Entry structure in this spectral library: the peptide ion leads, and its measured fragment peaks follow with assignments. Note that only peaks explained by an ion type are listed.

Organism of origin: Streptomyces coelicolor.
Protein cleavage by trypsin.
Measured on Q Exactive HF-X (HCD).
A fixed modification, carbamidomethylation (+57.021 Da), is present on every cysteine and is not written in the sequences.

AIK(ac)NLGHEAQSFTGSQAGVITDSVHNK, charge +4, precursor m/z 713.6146
101.071 <38> = imm. Q
110.071 <22> = imm. H
120.081 <47> = imm. F
126.091 <70> = imm. K(ac)-NH3
129.102 <15> = y_1-H2O
143.118 <11> = imm. K(ac)
157.133 <100> = a_2
185.128 <28> = b_2
198.087 <9> = int QS-H2O
200.103 <9> = int AQ
216.097 <14> = int QS
228.134 <9> = int NL
252.109 <9> = int HN
261.155 <23> = y_2
273.119 <9> = int GSQ
285.156 <14> = int K(ac)N
355.234 <26> = b_3
374.164 <8> = int TGSQ
398.213 <46> = y_3
453.245 <10> = b_8 2+
457.240 <13> = y_8 2+
469.279 <7> = b_4
488.763 <9> = b_9 2+
497.283 <13> = y_4
552.792 <15> = b_10 2+
584.316 <27> = y_5
587.304 <20> = b_11-H2O 2+
596.310 <16> = b_11 2+
660.839 <8> = b_12-H2O 2+
699.341 <33> = y_6
706.859 <9> = y_14 2+
720.372 <9> = b_13 2+
757.384 <13> = y_15 2+
792.395 <17> = b_15 2+
800.388 <88> = y_7
905.479 <10> = b_8
913.473 <87> = y_8
920.459 <12> = b_18 2+
976.521 <19> = b_9
1012.541 <14> = y_9
1069.561 <55> = y_10
1104.581 <14> = b_10
1140.601 <30> = y_11
1173.607 <8> = b_11-H2O
Estimated confidence: 99%

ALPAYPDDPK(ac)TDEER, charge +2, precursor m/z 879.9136
126.091 <2> = imm. K(ac)-NH3
136.075 <17> = imm. Y
141.102 <20> = int PA-CO
157.133 <11> = a_2
169.097 <100> = int PA
175.119 <7> = y_1
185.128 <6> = b_2
207.113 <1> = int AY-CO
213.086 <3> = int PD
233.128 <2> = int YP-CO
235.107 <2> = int AY
261.121 <2> = int YP
268.165 <1> = int PK(ac)
282.180 <15> = b_3
287.138 <3> = y_2-NH3
304.163 <18> = y_2
325.223 <4> = a_4
328.113 <9> = int PDD
332.159 <49> = int PAY
353.217 <16> = b_4
376.150 <2> = int YPD
429.213 <1> = int PAYP
433.203 <12> = y_3
458.720 <4> = y_7 2+
488.285 <8> = a_5
491.176 <6> = int YPDD
516.285 <7> = b_5
544.238 <3> = int PAYPD
548.230 <4> = y_4
595.274 <2> = int PDDPK(ac)
622.274 <23> = y_10 2+
649.276 <5> = y_5
659.265 <10> = int PAYPDD
703.806 <20> = y_11 2+
787.851 <10> = y_13 2+
898.423 <2> = y_7-H2O
916.435 <95> = y_7
1031.462 <16> = y_8
1146.491 <8> = y_9
1225.526 <2> = y_10-H2O
1243.541 <90> = y_10
1406.599 <9> = y_11
1477.643 <4> = y_12
1574.692 <3> = y_13
Estimated confidence: 99%

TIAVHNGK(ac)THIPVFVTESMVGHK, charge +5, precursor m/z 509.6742
102.055 <16> = imm. E
104.053 <13> = imm. M
110.071 <33> = imm. H
120.081 <55> = imm. F
126.091 <15> = imm. K(ac)-NH3
129.102 <8> = y_1-H2O
143.117 <9> = imm. K(ac)
147.112 <7> = y_1
157.097 <10> = int VG
187.144 <100> = a_2
195.087 <8> = int GH
197.128 <17> = b_2-H2O
203.102 <4> = int TE-CO
215.138 <13> = b_2
231.096 <4> = int TE
266.160 <5> = y_2-H2O
284.169 <7> = y_2
308.171 <6> = int AVH
341.192 <16> = y_3
344.196 <14> = int PVF
440.260 <19> = y_4
444.226 <13> = y_12 3+
551.290 <8> = b_10 2+
571.300 <10> = y_5
598.831 <25> = b_11-H2O 2+
607.833 <8> = b_11 2+
658.334 <31> = y_6
705.895 <15> = b_13 2+
769.361 <5> = y_7-H2O
779.429 <8> = b_14 2+
787.373 <14> = y_7
870.413 <4> = y_8-H2O
888.425 <22> = y_8
987.491 <4> = y_9
Estimated confidence: 99%